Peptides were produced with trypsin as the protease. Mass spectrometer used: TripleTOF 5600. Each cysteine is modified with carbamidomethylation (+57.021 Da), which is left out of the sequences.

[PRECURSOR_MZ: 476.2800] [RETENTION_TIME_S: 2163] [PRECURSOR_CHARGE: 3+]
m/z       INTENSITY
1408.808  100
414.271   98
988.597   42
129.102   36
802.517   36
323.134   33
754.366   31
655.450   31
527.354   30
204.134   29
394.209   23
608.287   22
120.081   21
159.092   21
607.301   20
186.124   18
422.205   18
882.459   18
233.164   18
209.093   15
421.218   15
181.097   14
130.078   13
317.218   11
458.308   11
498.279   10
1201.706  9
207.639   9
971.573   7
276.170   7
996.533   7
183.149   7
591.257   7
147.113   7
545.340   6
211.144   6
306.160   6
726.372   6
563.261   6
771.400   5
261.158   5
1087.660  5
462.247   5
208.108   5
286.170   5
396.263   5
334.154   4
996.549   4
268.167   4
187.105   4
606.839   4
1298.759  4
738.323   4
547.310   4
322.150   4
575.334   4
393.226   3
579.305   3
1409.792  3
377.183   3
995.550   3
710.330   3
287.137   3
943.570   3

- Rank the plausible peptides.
  QPNVWFKIPLGK
Conf.: 99%

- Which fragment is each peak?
  147.113 -> y1+, 204.134 -> y2+, 317.218 -> y3+, 414.271 -> y4+, 207.639 -> y4++, 527.354 -> y5+, 655.450 -> y6+, 802.517 -> y7+, 988.597 -> y8+, 1087.660 -> y9+, 1201.706 -> y10+, 1298.759 -> y11+, 129.102 -> y1-H2O+, 186.124 -> y2-H2O+, 187.105 -> y2-NH3+, 396.263 -> y4-H2O+, 971.573 -> y8-NH3+, 208.108 -> b2-H2O+, 209.093 -> b2-NH3+, 322.150 -> b3-H2O+, 323.134 -> b3-NH3+, 421.218 -> b4-H2O+, 422.205 -> b4-NH3+, 607.301 -> b5-H2O+, 608.287 -> b5-NH3+, 754.366 -> b6-H2O+, 882.459 -> b7-H2O+, 995.550 -> b8-H2O+, 996.533 -> b8-NH3+, 498.279 -> b8-H2O++, 183.149 -> internal IP-CO, 211.144 -> internal IP, 268.167 -> internal PLG, 276.170 -> internal FK, 306.160 -> internal WF-CO, 334.154 -> internal WF, 462.247 -> internal WFK, 575.334 -> internal WFKI, 120.081 -> immonium F, 159.092 -> immonium W

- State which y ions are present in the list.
  y1, y2, y3, y4, y5, y6, y7, y8, y9, y10 and y11.

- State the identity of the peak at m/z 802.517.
  The ion observed at m/z 802.517 is y7+. It represents the last 7 residues (FKIPLGK), charge 1+.